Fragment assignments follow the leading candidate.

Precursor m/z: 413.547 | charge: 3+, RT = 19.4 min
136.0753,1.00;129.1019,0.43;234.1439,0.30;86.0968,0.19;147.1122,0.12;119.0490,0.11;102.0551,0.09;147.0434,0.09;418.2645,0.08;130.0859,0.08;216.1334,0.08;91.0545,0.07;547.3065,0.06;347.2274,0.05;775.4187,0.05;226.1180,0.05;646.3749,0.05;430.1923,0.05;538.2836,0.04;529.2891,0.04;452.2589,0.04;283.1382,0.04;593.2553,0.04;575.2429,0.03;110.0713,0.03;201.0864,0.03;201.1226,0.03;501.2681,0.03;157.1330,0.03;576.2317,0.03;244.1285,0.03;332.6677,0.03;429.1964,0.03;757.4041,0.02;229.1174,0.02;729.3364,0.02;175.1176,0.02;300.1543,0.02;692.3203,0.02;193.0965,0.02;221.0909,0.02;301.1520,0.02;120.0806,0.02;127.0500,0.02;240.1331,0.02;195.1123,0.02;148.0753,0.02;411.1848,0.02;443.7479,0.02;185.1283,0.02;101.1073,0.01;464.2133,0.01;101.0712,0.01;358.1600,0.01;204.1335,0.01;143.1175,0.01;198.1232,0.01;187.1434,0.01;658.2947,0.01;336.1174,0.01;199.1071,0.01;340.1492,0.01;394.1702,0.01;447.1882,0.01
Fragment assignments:
136.08  Y immonium
129.10  y1-H2O
234.14  y2
86.10  L/I immonium
147.11  y1
102.06  E immonium
418.26  y4
130.09  y1-NH3
216.13  y2-H2O
547.31  y5
347.23  y3
775.42  y7
646.37  y6
430.19  int GDKE
538.28  y10++
452.26  y8++
593.26  b5
575.24  b5-H2O
201.09  int EA
201.12  y4-NH3++
157.13  int AI-CO
576.23  b5-NH3
244.13  int DK
429.20  int EVEA
757.40  y7-H2O
229.12  int EV
300.15  int VEA
692.32  b6
193.10  a2
221.09  b2
301.15  int GDK
411.18  b7++
443.75  y8-NH3++
185.13  int AI
101.11  K immonium
464.21  b4
358.16  int EVE
336.12  b3
340.15  int EVE-H2O
447.19  b4-NH3
First choice: YGDKEVEAISK, very high
PTMs: none; Elemental formula: C54H87N13O20; Intensity explained: 82%; Bonds covered: 10 of 10

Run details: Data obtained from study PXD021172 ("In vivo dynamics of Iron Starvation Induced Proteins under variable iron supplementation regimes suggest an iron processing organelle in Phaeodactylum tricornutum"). Origin (species): Phaeodactylum tricornutum. Experimental condition: material: cells. Proteolysis: trypsin. Which instrument? Q Exactive Plus.